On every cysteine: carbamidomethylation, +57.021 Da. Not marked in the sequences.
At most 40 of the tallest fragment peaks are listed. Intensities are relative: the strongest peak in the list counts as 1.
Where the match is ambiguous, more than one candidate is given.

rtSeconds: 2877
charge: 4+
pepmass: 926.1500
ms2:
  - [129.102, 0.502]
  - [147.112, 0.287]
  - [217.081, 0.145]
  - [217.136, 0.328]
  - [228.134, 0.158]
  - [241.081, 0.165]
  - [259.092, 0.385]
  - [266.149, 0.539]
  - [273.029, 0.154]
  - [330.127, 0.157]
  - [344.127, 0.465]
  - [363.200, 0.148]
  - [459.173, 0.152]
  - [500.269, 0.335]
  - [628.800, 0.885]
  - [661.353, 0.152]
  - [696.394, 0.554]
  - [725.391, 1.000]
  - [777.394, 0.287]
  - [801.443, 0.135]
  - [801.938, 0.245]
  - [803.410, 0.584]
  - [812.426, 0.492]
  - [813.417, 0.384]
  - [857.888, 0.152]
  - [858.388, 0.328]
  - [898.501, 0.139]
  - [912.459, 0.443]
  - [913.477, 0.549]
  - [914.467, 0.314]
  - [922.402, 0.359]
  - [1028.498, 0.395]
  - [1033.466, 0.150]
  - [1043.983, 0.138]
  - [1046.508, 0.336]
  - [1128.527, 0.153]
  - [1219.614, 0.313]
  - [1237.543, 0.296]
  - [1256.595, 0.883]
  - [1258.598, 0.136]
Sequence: IKEEPVSEEGEEDEEQEAEEEPMDTSPSGLHSK isolated at M+1 - 85%
Chemical formula: C151H234N38O68S | Share of listed intensity explained: 64% | Bonds covered: 11 of 32 | Species: Homo sapiens | Observed mass: 3700.571 Da (M+1 peak) | Order taken from the database: I1-E4, P5-V6, S7-E8, E9-Q16, A18-E21, P22-M23, P27-S32
Fragment annotation:
m/z 129.102: y1-H2O
m/z 147.112: y1
m/z 217.081: internal SE
m/z 241.081: internal EE-H2O
m/z 259.092: internal EE
m/z 330.127: internal EAE
m/z 344.127: internal PMD
m/z 363.200: y7++
m/z 459.173: internal EAEE
m/z 500.269: b4
m/z 628.800: y12++
m/z 696.394: b6
m/z 725.391: y7
m/z 812.426: y8
m/z 857.888: y16++
m/z 858.388: y16++ iso1
m/z 912.459: b8
m/z 913.477: y9
m/z 922.402: y17++
m/z 1028.498: y10
m/z 1256.595: y12

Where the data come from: Source species: Homo sapiens. Protease for the digest: trypsin. MS/MS fragmentation: HCD.